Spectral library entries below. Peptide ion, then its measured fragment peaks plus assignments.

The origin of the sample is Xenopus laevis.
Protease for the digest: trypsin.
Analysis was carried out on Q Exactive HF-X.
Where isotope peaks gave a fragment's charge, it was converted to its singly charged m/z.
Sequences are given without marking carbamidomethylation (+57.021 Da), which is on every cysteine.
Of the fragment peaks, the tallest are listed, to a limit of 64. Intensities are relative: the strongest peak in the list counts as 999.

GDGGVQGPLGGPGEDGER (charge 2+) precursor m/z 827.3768
120.116 25
127.659 26
129.102 31
138.717 25
158.964 50
165.679 27
170.749 26
175.119 77 y1
178.926 26
186.720 27
193.304 28
204.430 28
214.119 44 internal-GGV
230.077 47 b3
238.721 29
269.089 71 b4-H2O
287.098 68 b4
301.638 292
340.161 61
358.171 174 a5
361.183 183 y3
368.157 80 b5-H2O
386.165 88 b5
398.130 80
434.818 26
443.191 26
455.152 48
457.239 31
469.204 42
472.838 34
476.209 86 y4
501.006 26
515.218 33
542.257 39 y11^2
553.240 53 b7-H2O
570.768 59 y12^2
609.336 27
625.790 142 y13-H2O^2
634.798 30 y13^2
658.952 32
747.401 43
759.326 263 y7
816.346 239 y8
824.937 28
873.369 517 y9
986.448 42 y10
1083.509 534 y11
1140.530 999 y12
1251.562 205 y13-NH3
1268.586 204 y13
1376.579 32
How sure: 99%

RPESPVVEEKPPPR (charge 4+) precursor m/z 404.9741
102.055 138 imm(E)
104.053 34
106.049 31
110.071 164
112.087 128 imm(R-NH3)
120.081 70
129.102 796
130.086 132
136.076 286
147.113 144
152.045 39
155.081 53
157.108 34 y1-H2O
169.134 115 internal-PV-CO
171.149 156 internal-VV-CO
173.092 57
175.119 288 y1
178.050 56
183.076 31
192.089 32
195.112 81 internal-PP
197.128 98 internal-PV
199.144 33 internal-VV
201.123 208 internal-VE-CO
214.488 32
214.501 40
223.107 70
229.118 210 internal-VE
233.642 58 y4^2
237.134 52 b2-NH3
240.134 239 internal-EK-H2O
242.150 31
254.161 207 b2
255.145 43 y2-NH3
258.145 64 internal-EK
272.171 103 y2
288.204 71
301.627 30
301.648 32
310.072 340
310.876 36
350.063 186
352.197 43 y3-NH3
361.638 36
365.192 88 b3-H2O
369.224 252 y3
383.203 250 b3
395.166 42
422.049 110
442.240 187 a4
449.250 46
452.225 215 b4-H2O
464.081 32
466.277 999 y4
470.235 724 b4
494.133 52
500.245 336
594.370 62 y5
638.362 42
640.344 33
676.335 37
723.415 158 y6
834.448 104 y7-H2O
951.521 115 y8
How sure: 99%

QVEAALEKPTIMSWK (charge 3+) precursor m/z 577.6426
101.071 67 a1
102.055 209 imm(E)
104.053 26 imm(M)
110.071 44
120.081 64
129.102 719 y1-H2O
130.065 33
130.086 87 y1-NH3
136.076 79
147.113 160 y1
155.118 38
157.133 46 internal-AL-CO
159.092 179 imm(W)
171.113 25 internal-PT-CO
182.129 144
183.113 461
185.128 44 internal-AL
199.108 49 internal-PT
200.139 195 a2
201.087 80 internal-EA
201.123 29
210.123 84 b2-H2O
211.108 129 b2-NH3
213.370 87
215.140 48 internal-TI
228.134 44 b2
240.134 214 internal-EK-H2O
243.134 35 internal-LE
258.145 40 internal-EK
272.124 95 internal-EAA
294.182 26 internal-PTI-H2O
301.639 61
312.155 34
312.192 46 internal-PTI
314.170 28 internal-ALE
333.191 96 y2
339.166 61 b3-H2O
340.150 166 b3-NH3
356.069 32
385.207 28 internal-EAAL
410.203 78 b4-H2O
411.186 104 b4-NH3
420.224 121 y3
481.240 195 b5-H2O
482.224 32 b5-NH3
512.253 29
530.263 30 internal-PTIMS
551.262 124 y4
551.792 28
560.296 37 y9^2
594.325 111 b6-H2O
664.347 91 y5
723.367 126 b7-H2O
765.395 109 y6
844.440 60 y7-H2O
862.449 999 y7
990.543 211 y8
1119.589 87 y9
1232.669 64 y10
1303.707 138 y11
1374.739 94 y12
1485.776 69 y13-H2O
1503.786 107 y13
1712.898 87
How sure: 99%

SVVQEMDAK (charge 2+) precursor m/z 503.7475
101.071 39 imm(Q)
104.053 17 imm(M)
110.071 21
114.091 45
117.102 50
120.081 20
129.102 119 y1-H2O
130.086 52 y1-NH3
136.076 20
147.113 119 y1
159.092 54
159.113 999 a2
167.055 12
171.149 20
182.093 13
183.149 17
187.108 402 b2
197.129 22
200.139 36 y2-H2O
211.108 38
213.735 31
218.150 213 y2
228.134 117 internal-VQ
241.155 11
247.074 21 internal-MD
250.155 61
251.139 74
258.109 35 internal-QE
260.197 25
268.166 14 b3-H2O
278.150 22
283.140 24
286.176 23 b3
299.061 36
301.639 17
333.173 68 y3
333.193 28
357.176 61 internal-VQE
358.107 29 internal-EMD-H2O
372.120 17
374.239 17
376.117 15 internal-EMD
415.037 12
463.231 15
464.216 139 y4
486.165 37
487.147 43
542.330 19
558.187 11
564.279 12
575.253 44 y5-H2O
593.260 239 y5
599.351 57
603.246 29
648.306 39
685.300 13
703.307 68 y6-H2O
704.292 191 y6-NH3
710.383 79
721.318 217 y6
785.346 27
820.386 462 y7
934.501 69
988.519 12
How sure: 99%

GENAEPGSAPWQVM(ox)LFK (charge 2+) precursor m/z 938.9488
129.103 77 y1-H2O
147.113 35 y1
155.082 26 internal-PG
158.093 37 internal-NA-CO
159.077 38 a2
174.161 62
186.088 122 internal-NA
187.072 119 b2
204.088 34
213.459 66
242.115 47 internal-PGS
274.093 100
294.183 41 y2
295.142 46
298.105 62
301.116 231 b3
301.646 34
313.153 60 internal-PGSA
315.132 101 internal-ENA
344.157 99 a4
355.126 50 b4-NH3
372.153 250 b4
377.151 34
383.132 34
385.138 61
396.264 38
412.203 49 internal-PWQ
420.155 44
438.164 46
456.174 112
466.159 53
473.201 30 a5
483.186 59 b5-H2O
484.170 64 b5-NH3
497.202 31
501.196 112 b5
511.268 31 internal-PWQV
554.304 65 y4
653.372 68 y5
658.306 24 internal-PWQVM(ox)
717.433 33 y6-CH4SO
724.345 33
743.215 28
771.388 28 internal-PWQVM(ox)L
781.431 32 y6
813.342 27 b9
823.413 74
979.470 29
1000.566 196 y8-CH4SO
1019.537 24
1064.566 421 y8
1071.605 34 y9-CH4SO
1083.539 34
1135.603 69 y9
1215.658 31 y11-CH4SO
1222.635 33 y10
1230.607 24
1279.661 38 y11
1312.712 638 y12-CH4SO
1376.711 999 y12
1505.743 24 y13
1767.815 28
1783.959 147
1988.051 30
How sure: 99%

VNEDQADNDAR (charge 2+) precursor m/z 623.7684
108.292 112
109.871 133
120.567 121
124.531 127
125.425 141
127.996 119
130.366 117
158.964 234
163.052 123
169.097 166
185.438 184
186.123 262 a2
197.091 120 b2-NH3
214.118 565 b2
215.002 999
226.082 195 internal-NE-H2O
244.092 328 internal-NE
246.156 878 y2
261.964 124
296.624 117
301.628 208
301.649 124
314.134 121
326.134 246 b3-NH3
393.574 134
441.160 126 b4-NH3
475.223 213 y4
590.250 171 y5
661.289 815 y6
772.319 279
789.345 626 y7
904.372 847 y8
1033.415 811 y9
1158.416 158
How sure: 99%